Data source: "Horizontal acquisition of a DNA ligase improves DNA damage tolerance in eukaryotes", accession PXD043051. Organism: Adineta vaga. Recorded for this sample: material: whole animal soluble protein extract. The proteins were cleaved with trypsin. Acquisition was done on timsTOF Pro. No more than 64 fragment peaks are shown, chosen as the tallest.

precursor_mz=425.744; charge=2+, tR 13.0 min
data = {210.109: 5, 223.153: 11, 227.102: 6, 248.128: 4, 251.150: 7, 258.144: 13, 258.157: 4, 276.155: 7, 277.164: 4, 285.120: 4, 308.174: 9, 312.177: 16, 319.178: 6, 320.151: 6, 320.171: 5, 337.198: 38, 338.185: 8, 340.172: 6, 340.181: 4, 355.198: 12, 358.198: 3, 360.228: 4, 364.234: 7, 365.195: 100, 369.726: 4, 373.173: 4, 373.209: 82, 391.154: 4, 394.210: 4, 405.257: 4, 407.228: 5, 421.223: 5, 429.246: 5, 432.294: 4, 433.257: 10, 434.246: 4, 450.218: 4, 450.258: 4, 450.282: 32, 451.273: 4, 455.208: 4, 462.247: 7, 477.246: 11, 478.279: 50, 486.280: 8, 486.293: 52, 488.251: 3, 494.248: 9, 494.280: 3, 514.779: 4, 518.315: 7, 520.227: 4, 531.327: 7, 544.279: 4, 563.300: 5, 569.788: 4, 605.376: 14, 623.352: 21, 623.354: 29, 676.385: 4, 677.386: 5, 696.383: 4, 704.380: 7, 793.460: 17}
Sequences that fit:
- GGIHIPEK (45%)
- GGLHLPEK (45%)
Annotated peaks for the leading candidate: b(4)+ = 365.195; y(3)+ = 373.209; y(4)+ = 486.293; b(5)+ = 478.279; a(4)+ = 337.198; a(5)+ = 450.282; y(5)+ = 623.352; y(7)+ = 793.460; y(5)++ = 312.177; y(2)-H2O+ = 258.144; y(3)-H2O+ = 355.198; int. HIPE = 477.246; int. GIH = 308.174; y(2)+ = 276.155; b(7)+ = 704.380; int. IHI = 364.234; int. IH = 251.150; int. PE = 227.102